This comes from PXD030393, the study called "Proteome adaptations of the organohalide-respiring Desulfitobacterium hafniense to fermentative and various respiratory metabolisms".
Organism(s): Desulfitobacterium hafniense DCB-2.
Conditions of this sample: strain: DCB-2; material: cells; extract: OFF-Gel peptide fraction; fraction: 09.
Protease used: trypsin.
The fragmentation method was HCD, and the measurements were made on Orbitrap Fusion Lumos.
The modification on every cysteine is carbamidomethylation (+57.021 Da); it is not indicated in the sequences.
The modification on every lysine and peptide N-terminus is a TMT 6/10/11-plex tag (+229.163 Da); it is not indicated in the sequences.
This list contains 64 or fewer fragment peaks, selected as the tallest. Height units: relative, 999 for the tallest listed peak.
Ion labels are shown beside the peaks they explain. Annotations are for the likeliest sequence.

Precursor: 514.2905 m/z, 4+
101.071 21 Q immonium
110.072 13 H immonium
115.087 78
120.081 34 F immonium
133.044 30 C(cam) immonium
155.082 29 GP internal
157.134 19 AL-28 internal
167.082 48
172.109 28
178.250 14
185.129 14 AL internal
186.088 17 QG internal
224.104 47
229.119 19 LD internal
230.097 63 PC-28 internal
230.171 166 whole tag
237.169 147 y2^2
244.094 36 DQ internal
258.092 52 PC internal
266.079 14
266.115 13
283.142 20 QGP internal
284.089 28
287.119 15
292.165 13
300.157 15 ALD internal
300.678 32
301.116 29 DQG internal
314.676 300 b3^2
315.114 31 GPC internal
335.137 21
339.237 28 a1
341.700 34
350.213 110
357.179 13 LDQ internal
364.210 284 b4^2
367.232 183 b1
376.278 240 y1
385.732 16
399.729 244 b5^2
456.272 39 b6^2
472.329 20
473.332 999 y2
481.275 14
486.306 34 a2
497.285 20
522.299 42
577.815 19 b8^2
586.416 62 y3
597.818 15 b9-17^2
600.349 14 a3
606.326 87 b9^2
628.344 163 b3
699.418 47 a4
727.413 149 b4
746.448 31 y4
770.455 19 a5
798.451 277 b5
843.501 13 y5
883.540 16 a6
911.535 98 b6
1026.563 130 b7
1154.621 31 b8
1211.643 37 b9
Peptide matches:
  HFNVALDQGPCLPK (secure)
Mods: only the fixed ones
Molecular formula: C87[13C]8H150N22[15N]2O24S
Monoisotopic mass: 2053.1185 Da
Matched intensity: 88%
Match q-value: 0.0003
Protein: Radical SAM domain protein (Dhaf_4919, B8G0H7)
Location: 350-363
Species: Desulfitobacterium hafniense
Observed mass: 2053.133 Da
Peptide ends: one end was not made by the enzyme
Order not fixed by the main ion series: F2-N3